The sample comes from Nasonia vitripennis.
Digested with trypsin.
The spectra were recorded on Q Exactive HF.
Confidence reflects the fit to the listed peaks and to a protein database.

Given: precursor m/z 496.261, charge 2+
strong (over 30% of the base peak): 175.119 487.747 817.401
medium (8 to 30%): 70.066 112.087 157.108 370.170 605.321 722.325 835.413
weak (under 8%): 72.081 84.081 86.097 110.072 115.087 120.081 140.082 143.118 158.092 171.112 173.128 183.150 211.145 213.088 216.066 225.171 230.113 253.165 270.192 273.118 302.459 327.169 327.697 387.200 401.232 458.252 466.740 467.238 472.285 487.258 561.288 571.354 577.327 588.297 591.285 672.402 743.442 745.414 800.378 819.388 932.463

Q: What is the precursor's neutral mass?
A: The calculation (m/z − 1.00728) × 2 returns 990.507 Da.

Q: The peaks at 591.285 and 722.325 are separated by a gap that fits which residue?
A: Delta = 131.040; match: methionine (M) (residue mass 131.040).

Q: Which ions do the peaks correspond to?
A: y1 +R = 175.12; y3 +PD = 387.20; y5 +GF = 591.29; y6 +M = 722.33; y7 +L = 835.41; b2 +RL = 270.19; b3 +M = 401.23; b4 +G = 458.25; b5 +F = 605.32; b7 +PD = 817.40; y1-H2O = 157.11; y1-NH3 = 158.09; y2-NH3 = 273.12; y3-NH3 = 370.17; b2-NH3 = 253.17; b5-NH3 = 588.30; b7-NH3 = 800.38; a5 = 577.33; prec-H2O²⁺ = 487.26; prec-NH3²⁺ = 487.75; int. PD = 213.09; immonium P = 70.07; immonium L/I = 86.10; immonium R-NH3 = 112.09; immonium F = 120.08

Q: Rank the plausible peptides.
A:
- RLMGFPDR (confidence 0.99)

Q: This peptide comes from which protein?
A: Uncharacterized protein (100118565, A0A7M6UW47), residues 595 to 602.